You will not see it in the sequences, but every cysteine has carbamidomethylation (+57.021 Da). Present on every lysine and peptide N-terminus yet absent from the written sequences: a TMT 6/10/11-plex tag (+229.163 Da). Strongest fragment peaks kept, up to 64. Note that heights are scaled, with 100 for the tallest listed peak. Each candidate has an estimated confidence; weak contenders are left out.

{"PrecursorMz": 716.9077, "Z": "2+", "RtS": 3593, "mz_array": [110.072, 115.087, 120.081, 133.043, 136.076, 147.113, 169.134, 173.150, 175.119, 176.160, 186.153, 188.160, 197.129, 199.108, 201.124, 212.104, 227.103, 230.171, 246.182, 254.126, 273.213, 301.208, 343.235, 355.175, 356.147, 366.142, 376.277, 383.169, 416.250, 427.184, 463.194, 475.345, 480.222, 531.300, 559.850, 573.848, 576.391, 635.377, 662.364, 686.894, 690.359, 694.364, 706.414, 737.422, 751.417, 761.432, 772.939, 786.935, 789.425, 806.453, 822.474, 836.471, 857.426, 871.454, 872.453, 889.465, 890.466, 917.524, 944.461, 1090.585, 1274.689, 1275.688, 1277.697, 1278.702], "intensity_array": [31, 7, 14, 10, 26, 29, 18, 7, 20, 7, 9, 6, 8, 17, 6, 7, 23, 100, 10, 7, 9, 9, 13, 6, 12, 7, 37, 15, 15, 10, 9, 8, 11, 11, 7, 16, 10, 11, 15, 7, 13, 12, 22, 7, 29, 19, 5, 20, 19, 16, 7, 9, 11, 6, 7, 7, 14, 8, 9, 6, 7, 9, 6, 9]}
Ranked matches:
* ATEYYSIK (prob. 99%)
Formula: C61[13C]8H107N11[15N]2O19 | Intensity explained: 27% | Bonds covered: 6 of 7
Marked peaks: 136.08: Imm-Y, 230.17: tag ion, 273.21: a1, 301.21: b1, 376.28: y1, 531.30: b3, 576.39: y3, 694.36: b4, 857.43: b5, 944.46: b6

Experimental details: Taxon: Drosophila melanogaster. Protease used: trypsin. Fragmented by HCD.